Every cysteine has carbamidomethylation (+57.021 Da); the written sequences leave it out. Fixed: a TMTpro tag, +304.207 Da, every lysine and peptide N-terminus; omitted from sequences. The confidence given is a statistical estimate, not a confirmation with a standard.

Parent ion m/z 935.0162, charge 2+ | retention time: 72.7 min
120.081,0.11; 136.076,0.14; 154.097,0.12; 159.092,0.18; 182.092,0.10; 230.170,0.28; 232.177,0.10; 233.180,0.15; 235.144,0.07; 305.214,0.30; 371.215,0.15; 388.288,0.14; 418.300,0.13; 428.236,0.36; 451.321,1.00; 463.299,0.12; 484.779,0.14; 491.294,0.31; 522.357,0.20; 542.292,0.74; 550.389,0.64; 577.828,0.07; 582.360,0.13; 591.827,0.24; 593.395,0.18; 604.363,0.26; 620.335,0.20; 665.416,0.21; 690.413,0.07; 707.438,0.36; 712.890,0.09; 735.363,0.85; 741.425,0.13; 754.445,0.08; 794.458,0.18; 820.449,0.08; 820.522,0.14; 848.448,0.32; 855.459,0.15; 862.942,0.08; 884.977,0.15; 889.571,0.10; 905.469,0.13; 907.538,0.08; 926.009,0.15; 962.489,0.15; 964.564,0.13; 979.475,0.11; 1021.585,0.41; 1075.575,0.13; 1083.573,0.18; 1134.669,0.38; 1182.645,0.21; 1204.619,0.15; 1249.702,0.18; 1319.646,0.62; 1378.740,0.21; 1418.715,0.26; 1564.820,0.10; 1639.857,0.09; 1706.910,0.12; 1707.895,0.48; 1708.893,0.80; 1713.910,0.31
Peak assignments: {"451.321": "y1", "550.389": "y2", "665.416": "y3", "794.458": "y4", "907.538": "y5", "964.564": "y6", "1021.585": "y7", "1134.669": "y8", "1249.702": "y9", "1378.740": "y10", "491.294": "b1", "620.335": "b2", "735.363": "b3", "848.448": "b4", "905.469": "b5", "962.489": "b6", "1075.575": "b7", "1204.619": "b8", "1319.646": "b9", "1418.715": "b10", "463.299": "a1", "820.449": "a4", "926.009": "prec-H2O 2+", "159.092": "imm(W)", "305.214": "cleaved tag"}
Assignment: WEDIGGLEDVK
Assignment confidence: 99%
Modifications: only the fixed ones
Elemental formula: C72[13C]14H135N15[15N]4O26
Monoisotopic mass: 1868.0177 Da
Explained intensity: 49%
Backbone bonds with an ion: 10 of 10
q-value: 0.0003
Protein: Transitional endoplasmic reticulum ATPase (Vcp, Q01853)
Residues: 476-486
Precursor neutral mass: 1868.018 Da
Termini: one end was not made by the enzyme
Residues the ladder does not order: none

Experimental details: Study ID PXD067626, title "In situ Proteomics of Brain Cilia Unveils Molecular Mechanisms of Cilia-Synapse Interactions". Derived from Mus musculus. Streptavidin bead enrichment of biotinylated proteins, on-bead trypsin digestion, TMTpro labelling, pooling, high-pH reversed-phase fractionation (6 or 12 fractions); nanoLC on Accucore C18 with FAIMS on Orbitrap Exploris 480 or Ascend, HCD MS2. Sample details: extract: streptavidin-enriched biotinylated proteins; fraction: fraction 5. The digest was prepared with trypsin. These are HCD spectra.